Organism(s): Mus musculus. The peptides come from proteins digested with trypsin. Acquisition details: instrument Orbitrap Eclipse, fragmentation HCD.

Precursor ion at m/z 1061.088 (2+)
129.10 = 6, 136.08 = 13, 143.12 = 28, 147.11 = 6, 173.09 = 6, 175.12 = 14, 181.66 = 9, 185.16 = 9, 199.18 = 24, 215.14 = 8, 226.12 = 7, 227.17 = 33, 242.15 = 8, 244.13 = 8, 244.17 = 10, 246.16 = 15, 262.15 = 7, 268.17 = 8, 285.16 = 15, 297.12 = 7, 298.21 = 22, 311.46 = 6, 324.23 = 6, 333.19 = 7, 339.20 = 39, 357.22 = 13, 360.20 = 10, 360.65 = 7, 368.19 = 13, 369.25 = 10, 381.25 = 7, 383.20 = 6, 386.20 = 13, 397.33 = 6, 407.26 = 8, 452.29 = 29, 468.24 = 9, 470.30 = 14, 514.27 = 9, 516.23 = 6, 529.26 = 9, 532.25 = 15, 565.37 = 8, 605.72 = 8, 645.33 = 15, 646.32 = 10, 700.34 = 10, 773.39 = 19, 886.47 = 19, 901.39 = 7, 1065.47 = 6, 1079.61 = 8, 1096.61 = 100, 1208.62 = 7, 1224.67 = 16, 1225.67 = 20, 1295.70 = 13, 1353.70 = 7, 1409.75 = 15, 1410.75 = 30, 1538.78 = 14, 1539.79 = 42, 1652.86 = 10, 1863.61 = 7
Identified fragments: y_9 at 1096.61 | int. QPI at 339.20 | b_2 at 227.17 | b_5-18 at 452.29 | a_2 at 199.18 | b_3 at 298.21 | y_10 13C at 1225.67 | y_7 at 886.47 | y_6 at 773.39 | y_10 at 1224.67 | y_2 at 246.16 | y_4 at 532.25 | y_5 at 645.33 | y_12 at 1409.75 | y_13 at 1538.78 | b_5 at 470.30 | y_1 at 175.12 | y_11 at 1295.70 | int. IAAT at 357.22 | y_3 at 360.20 | b_4 at 369.25 | int. TI at 215.14 | b_6-18 at 565.37 | int. AAT at 244.13 | int. LQ at 242.15 | int. QP at 226.12 | int. PIL at 324.23 | int. AT at 173.09
First choice: IIAATIENAQPILQID[+57.0215]NAR
Est. probability: 90%
Could also be: none close
Calculated monoisotopic mass: 2120.1590 Da
Intensity explained: 58%
From protein: Keratin, type I cytoskeletal 16 (KRT16, P08779)
Protein positions: 178-196
Organism: Homo sapiens
Order not fixed by the main ion series: P11-I12